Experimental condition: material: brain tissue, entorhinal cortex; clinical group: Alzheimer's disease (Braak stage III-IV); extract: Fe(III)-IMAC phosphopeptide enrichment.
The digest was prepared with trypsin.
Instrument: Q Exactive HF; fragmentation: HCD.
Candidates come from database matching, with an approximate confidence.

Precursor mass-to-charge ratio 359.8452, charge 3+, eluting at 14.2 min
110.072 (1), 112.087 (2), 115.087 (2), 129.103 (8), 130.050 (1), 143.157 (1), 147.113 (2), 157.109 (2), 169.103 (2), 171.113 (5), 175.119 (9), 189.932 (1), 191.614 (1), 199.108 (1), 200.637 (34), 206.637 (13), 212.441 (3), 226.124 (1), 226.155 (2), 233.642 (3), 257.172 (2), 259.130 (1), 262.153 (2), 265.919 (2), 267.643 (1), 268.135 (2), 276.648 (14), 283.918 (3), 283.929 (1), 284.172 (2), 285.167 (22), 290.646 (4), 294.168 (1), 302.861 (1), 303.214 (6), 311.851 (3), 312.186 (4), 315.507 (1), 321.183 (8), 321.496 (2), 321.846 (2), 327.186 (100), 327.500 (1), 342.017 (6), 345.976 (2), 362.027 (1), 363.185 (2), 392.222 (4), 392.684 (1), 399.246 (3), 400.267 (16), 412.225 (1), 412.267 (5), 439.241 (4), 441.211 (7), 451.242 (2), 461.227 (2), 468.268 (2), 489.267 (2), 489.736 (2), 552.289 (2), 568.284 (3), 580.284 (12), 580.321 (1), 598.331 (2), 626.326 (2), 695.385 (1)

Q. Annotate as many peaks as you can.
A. [(175.119, "y1"), (303.214, "y2"), (400.267, "y3"), (200.637, "y3²⁺"), (285.167, "b2"), (191.614, "b3²⁺"), (157.109, "y1-H2O"), (598.331, "y5-H3PO4"), (695.385, "y6-H3PO4"), (412.225, "y7-H3PO4²⁺"), (451.242, "b4-H3PO4"), (226.124, "b4-H3PO4²⁺"), (580.284, "b5-H3PO4"), (290.646, "b5-H3PO4²⁺"), (257.172, "a2"), (327.186, "parent-H3PO4³⁺"), (226.155, "int. PK"), (112.087, "R-NH3 immonium")]

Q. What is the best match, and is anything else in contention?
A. {"RQPS(+79.97)EPKR": "near certain, 99%"}

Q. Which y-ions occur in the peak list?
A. y1, y2 and y3.

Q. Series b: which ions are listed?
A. b2 and b3.

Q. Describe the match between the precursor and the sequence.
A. Calculation gives m/z 359.8449, hence an error of +0.9 ppm.

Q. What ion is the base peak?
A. m/z 327.186 is parent-H3PO4³⁺: the whole peptide after loss of phosphoric acid.